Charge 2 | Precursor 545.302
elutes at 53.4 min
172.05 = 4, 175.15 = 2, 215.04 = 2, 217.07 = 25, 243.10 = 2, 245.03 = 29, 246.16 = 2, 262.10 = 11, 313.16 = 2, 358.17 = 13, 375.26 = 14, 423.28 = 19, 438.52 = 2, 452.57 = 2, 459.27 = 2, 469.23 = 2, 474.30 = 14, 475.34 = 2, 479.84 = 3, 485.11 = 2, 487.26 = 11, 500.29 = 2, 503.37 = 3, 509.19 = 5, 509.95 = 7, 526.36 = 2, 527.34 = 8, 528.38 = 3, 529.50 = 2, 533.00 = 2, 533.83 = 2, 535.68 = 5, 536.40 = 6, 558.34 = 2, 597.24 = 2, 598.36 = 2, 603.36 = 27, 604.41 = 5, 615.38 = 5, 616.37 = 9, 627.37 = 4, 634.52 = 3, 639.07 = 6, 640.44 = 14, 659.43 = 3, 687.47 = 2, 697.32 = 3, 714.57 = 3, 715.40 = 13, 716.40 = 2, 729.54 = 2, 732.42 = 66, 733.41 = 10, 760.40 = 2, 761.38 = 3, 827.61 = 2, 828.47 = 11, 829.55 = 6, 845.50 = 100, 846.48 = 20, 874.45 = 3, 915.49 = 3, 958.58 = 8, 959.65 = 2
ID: MLIEEVISR
Confidence: firm, 99%
Chemical formula: C47H84N12O15S; Monoisotopic mass: 1088.5900 Da; Intensity explained: 80%; Cleavages seen: 8 of 8; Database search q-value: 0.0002
What each peak is:
m/z 175.15: y1
m/z 262.10: y2
m/z 375.26: y3
m/z 474.30: y4
m/z 603.36: y5
m/z 732.42: y6
m/z 845.50: y7
m/z 423.28: y7^2+
m/z 958.58: y8
m/z 479.84: y8^2+
m/z 245.03: b2
m/z 358.17: b3
m/z 487.26: b4
m/z 616.37: b5
m/z 715.40: b6
m/z 828.47: b7
m/z 915.49: b8
m/z 469.23: b4-H2O
m/z 598.36: b5-H2O
m/z 697.32: b6-H2O
m/z 217.07: a2
m/z 459.27: a4
m/z 536.40: precursor-H2O^2+
m/z 475.34: y4 isotope
m/z 604.41: y5 isotope
m/z 716.40: b6 isotope
m/z 733.41: y6 isotope
m/z 829.55: b7 isotope
m/z 846.48: y7 isotope
m/z 959.65: y8 isotope

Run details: Sample conditions: run type: fraction series; organism: Methanosaeta and Candidatus Velamenicoccus archaeovorus (enrichment culture); material: cells; medium: methanogenic medium with limonene as carbon source; extract: 10 000 S pellet (10kS cells); fraction: gel slice 02. Enzyme: trypsin. MS/MS on LTQ Orbitrap Velos, fragmentation by CID. Fragment masses are of low resolution, good to about 0.5 m/z.